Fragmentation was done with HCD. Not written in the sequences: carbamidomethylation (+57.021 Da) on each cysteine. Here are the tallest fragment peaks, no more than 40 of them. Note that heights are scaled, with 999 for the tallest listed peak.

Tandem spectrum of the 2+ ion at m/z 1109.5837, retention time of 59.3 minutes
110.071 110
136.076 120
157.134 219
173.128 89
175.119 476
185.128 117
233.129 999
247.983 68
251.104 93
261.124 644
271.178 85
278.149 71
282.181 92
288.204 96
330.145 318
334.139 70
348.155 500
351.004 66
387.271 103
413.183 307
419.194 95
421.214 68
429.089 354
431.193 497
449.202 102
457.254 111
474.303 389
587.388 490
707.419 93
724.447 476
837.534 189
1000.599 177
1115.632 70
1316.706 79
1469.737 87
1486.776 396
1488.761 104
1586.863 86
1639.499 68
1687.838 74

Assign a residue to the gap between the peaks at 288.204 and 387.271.
Observed difference: 99.067. Matching residue: valine (V). Residue mass: 99.068.

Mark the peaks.
| m/z | ion |
|---|---|
| 175.119 | y1 |
| 288.204 | y2 |
| 387.271 | y3 |
| 474.303 | y4 |
| 587.388 | y5 |
| 724.447 | y6 |
| 837.534 | y7 |
| 1000.599 | y8 |
| 1486.776 | y13 |
| 185.128 | b2 |
| 282.181 | b3 |
| 271.178 | y2-NH3 |
| 707.419 | y6-NH3 |
| 1469.737 | y13-NH3 |
| 157.134 | a2 |
| 233.129 | int(PY-CO) |
| 251.104 | int(YS) |
| 261.124 | int(PY) |
| 330.145 | int(PYS-H2O) |
| 348.155 | int(PYS) |
| 449.202 | int(PYST) |
| 110.071 | immonium H |
| 136.076 | immonium Y |

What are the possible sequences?
ALPYSTVGNSNNYLHLSVLR (0.99)

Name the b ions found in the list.
b2 and b3.

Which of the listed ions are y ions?
y1, y2, y3, y4, y5, y6, y7, y8 and y13.

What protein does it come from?
Complement C3 (C3, P01024), residues 443 to 462.